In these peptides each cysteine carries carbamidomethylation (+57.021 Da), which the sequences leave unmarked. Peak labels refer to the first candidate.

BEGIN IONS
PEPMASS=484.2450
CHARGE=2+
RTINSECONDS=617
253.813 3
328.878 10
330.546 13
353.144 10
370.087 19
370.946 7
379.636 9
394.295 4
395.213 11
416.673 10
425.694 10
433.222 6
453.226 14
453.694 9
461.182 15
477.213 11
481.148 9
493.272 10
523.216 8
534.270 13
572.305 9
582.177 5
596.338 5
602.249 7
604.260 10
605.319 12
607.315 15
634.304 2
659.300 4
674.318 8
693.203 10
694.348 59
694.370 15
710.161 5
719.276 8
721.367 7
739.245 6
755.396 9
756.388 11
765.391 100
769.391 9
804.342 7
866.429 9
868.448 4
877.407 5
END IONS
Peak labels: 493.27 = y4 | 607.32 = y5 +N | 694.35 = y6 +S | 765.39 = y7 +A | 866.43 = y8 +T | 674.32 = b7 | 804.34 = b8-NH3
Top candidate: TTASNQAFK [99%]
Elemental formula: C41H66N12O15
Bond coverage: 6 of 8
Source protein: PHB granule-associated protein, phasin2 (CCNA_02242, A0A0H3CBK2)
Observed mass: 966.475 Da
Termini: one end was not made by the enzyme

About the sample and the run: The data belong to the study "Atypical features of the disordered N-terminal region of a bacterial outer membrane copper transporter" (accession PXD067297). The material is from Caulobacter vibrioides NA1000. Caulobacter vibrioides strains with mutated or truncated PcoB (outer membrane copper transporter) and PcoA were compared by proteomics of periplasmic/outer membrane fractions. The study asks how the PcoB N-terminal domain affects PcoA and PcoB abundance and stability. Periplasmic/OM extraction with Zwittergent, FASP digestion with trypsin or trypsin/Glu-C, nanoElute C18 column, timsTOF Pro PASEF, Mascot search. Experimental condition: strain: NA1000; medium: PYE. Proteolysis: trypsin. These spectra were measured on timsTOF Pro.